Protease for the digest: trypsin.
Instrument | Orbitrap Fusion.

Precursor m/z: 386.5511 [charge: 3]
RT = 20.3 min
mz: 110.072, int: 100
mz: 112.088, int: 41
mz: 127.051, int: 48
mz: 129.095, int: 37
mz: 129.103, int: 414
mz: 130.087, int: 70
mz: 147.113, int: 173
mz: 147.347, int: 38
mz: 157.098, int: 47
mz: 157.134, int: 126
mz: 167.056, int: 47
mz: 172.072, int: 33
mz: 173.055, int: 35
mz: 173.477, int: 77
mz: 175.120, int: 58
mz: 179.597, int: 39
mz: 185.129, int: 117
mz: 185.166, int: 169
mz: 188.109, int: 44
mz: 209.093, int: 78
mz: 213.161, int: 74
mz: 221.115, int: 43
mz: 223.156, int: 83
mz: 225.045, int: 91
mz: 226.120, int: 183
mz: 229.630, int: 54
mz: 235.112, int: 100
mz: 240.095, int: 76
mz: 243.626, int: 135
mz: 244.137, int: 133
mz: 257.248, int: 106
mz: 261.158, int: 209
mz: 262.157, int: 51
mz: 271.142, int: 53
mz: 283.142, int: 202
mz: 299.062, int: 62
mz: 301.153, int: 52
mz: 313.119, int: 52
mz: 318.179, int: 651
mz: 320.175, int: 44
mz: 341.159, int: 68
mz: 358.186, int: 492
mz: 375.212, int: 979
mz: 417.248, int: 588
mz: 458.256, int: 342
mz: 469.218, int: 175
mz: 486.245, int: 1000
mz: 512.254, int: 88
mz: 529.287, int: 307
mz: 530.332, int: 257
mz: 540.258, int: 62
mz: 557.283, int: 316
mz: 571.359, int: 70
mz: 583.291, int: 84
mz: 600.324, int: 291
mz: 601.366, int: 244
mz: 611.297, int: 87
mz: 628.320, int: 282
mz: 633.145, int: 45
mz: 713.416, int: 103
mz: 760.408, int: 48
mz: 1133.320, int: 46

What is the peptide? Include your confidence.
RSNQAALVGNK (prob. 99%)

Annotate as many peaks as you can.
112.088 (Imm-R-NH3) | 129.103 (y1-H2O) | 130.087 (y1-NH3) | 147.113 (y1) | 157.098 (internal VG) | 157.134 (internal AL-CO) | 172.072 (internal GN) | 179.597 (b3++) | 185.129 (internal AL) | 185.166 (internal LV-CO) | 213.161 (internal LV) | 235.112 (b4-NH3++) | 243.626 (b4++) | 261.158 (y2) | 271.142 (internal QAA) | 301.153 (y3-NH3) | 318.179 (y3) | 341.159 (b3-NH3) | 358.186 (b3) | 417.248 (y4) | 469.218 (b4-NH3) | 486.245 (b4) | 529.287 (a5) | 530.332 (y5) | 540.258 (b5-NH3) | 557.283 (b5) | 600.324 (a6) | 601.366 (y6) | 611.297 (b6-NH3) | 628.320 (b6)

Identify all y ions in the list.
y1, y2, y3, y4, y5 and y6.

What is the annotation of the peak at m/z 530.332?
The peak at m/z 530.332 is y5: the last 5 residues (LVGNK), charge 1+.

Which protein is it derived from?
Uncharacterized protein (MEDL_26030, A0A8S3RU20), residues 193 to 203 (not unique: other genes encoding it, 1).